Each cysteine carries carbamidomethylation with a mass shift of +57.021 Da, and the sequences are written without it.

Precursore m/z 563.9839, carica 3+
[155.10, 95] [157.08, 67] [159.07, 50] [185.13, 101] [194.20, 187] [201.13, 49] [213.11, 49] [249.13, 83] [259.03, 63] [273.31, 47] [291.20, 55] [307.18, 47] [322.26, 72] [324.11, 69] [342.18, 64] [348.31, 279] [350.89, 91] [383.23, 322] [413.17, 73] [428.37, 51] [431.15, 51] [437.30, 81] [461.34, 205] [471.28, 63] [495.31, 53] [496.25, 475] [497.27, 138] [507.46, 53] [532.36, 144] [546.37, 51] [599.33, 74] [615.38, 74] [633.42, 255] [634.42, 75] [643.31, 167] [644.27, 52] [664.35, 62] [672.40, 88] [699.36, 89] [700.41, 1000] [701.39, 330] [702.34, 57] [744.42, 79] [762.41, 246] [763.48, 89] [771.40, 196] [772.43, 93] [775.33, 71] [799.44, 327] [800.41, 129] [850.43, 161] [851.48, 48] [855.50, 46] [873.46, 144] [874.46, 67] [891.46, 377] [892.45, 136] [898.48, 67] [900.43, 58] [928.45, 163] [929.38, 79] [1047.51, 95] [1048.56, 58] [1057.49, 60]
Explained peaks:
m/z 155.10: y_1 +K[Label:13C(6)15N(2)]
m/z 291.20: y_2 +K[Label:13C(6)15N(2)]
m/z 348.31: y_3 +G
m/z 461.34: y_4 +I
m/z 532.36: y_5 +A
m/z 633.42: y_6 +T
m/z 891.46: y_8 +EE
m/z 1047.51: y_10 +GV
m/z 383.23: b_3 +R[Label:13C(6)15N(4)]TD
m/z 496.25: b_4 +I
m/z 643.31: b_5 +F
m/z 322.26: b_5++
m/z 350.89: b_6++ +G
m/z 799.44: b_7 +V
m/z 928.45: b_8 +E
m/z 1057.49: b_9 +E
m/z 273.31: y_2-H2O
m/z 744.42: y_7-H2O
m/z 873.46: y_8-H2O
m/z 700.41: b_13++ or b_6
m/z 762.41: y_7 or y_14++
m/z 497.27: b_4 isotope
m/z 634.42: y_6 isotope
m/z 644.27: b_5 isotope
m/z 800.41: b_7 isotope
m/z 892.45: y_8 isotope
m/z 929.38: b_8 isotope
m/z 1048.56: y_10 isotope
Best hit: R[Label:13C(6)15N(4)]TDIFGVEETAIGK[Label:13C(6)15N(2)]K[Label:13C(6)15N(2)]
Reliability: secure, 99%
Modified residues: a heavy SILAC label on R1, a heavy SILAC label on K14 and a heavy SILAC label on K15
Intensity explained: 64%
Protein match: Splicing factor 3A subunit 1 (SF3A1, Q15459)
Species: Homo sapiens

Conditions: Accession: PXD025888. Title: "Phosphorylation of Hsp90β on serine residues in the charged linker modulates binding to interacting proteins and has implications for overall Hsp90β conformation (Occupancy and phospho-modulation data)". Source species: Homo sapiens. Spectra were acquired on Orbitrap Fusion. Fragment tolerance: 0.5 m/z.